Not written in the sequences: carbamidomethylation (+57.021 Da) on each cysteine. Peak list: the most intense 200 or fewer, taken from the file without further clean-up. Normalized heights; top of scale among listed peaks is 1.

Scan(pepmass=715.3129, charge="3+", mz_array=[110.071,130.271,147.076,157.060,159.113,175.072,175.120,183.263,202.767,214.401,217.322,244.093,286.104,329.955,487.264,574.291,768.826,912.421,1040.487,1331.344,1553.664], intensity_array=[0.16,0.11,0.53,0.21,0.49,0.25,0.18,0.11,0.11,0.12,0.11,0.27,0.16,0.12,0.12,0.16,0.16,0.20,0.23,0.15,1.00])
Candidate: SSSSEISDSSHQSNHSTPNR
Probability: 90%
Mods: none; Molecular formula: C82H130N30O38; Theoretical neutral mass: 2142.9162 Da; Precursor mass error: +0.3 ppm; Matched intensity: 70%; Backbone bonds with an ion: 7 of 19; Neutral mass: 2142.917 Da; Order not shown by the fragments: S3-I6, S7-H11, S13-H15, T17-N19
Fragment assignments: 175.120 = y1 | 487.264 = y4 | 574.291 = y5 | 912.421 = y8 | 1040.487 = y9 | 1553.664 = y14 | 175.072 = b2 | 768.826 = y14-NH3²⁺ | 157.060 = b2-H2O | 244.093 = b3-H2O | 147.076 = a2 | 110.071 = Imm-H

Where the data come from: Species in the dataset: Spodoptera frugiperda and Trichoplusia ni. Recorded for this sample: strain: Sf21; material: cells; extract: tryptic peptides, high pH reversed-phase prefractionated; method: MaxQuant Andromeda peak list, HCD FTMS. Peptides were produced with trypsin as the protease. Fragment peaks have been charge-reduced to 1+ wherever their charge could be determined.